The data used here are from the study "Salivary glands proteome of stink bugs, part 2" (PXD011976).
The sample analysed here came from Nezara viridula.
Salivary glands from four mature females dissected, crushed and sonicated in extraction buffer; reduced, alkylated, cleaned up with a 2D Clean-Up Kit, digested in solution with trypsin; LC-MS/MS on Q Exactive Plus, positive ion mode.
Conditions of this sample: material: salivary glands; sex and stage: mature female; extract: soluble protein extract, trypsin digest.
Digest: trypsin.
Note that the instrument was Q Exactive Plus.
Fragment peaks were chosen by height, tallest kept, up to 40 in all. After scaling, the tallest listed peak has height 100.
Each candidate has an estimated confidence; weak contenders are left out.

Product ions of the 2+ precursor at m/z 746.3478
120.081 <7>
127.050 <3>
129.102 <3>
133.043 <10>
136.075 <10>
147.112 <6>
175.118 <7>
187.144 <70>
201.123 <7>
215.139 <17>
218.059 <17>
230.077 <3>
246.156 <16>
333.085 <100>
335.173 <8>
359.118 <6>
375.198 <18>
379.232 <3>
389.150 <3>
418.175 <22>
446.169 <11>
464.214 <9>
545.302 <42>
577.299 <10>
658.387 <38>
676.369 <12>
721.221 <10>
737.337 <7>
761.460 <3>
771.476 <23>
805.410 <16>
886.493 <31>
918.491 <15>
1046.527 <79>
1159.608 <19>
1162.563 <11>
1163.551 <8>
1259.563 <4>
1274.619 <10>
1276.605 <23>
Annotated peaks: 133.04 (a(1)); 175.12 (y(1)); 218.06 (b(2)); 246.16 (y(2)); 333.09 (b(3)); 375.20 (y(3)); 389.15 (int DIC[Carbamidomethyl]); 418.18 (a(4)); 446.17 (b(4)); 545.30 (y(5)); 658.39 (y(6)); 721.22 (b(6)); 737.34 (precursor-H2O++); 771.48 (y(7)); 886.49 (y(8)); 1046.53 (y(9)); 1159.61 (y(10))
Shortlist:
  C[Carbamidomethyl]GDIC[Carbamidomethyl]DILGLEAR, probability 0.99
Modifications: carbamidomethylation on C1 and carbamidomethylation on C5 | Calculated monoisotopic mass: 1490.6857 Da | Precursor error: -3.2 ppm | Protein match: Glucosidase 2 subunit beta (NEZAVI_LOCUS4670, A0A9P0H061) | Protein positions: 113-125 | Taxon: Nezara viridula
Another precursor seems to contribute: TLNDELEVIEGMK, 2+, precursor 745.87. Ions: 147.11 (y(1)); 215.14 (b(2)); 335.17 (y(3)); 464.21 (y(4)); 577.30 (y(5)); 676.37 (y(6)); 805.41 (y(7)); 918.49 (y(8)); 1162.56 (y(10)); 1276.61 (y(11))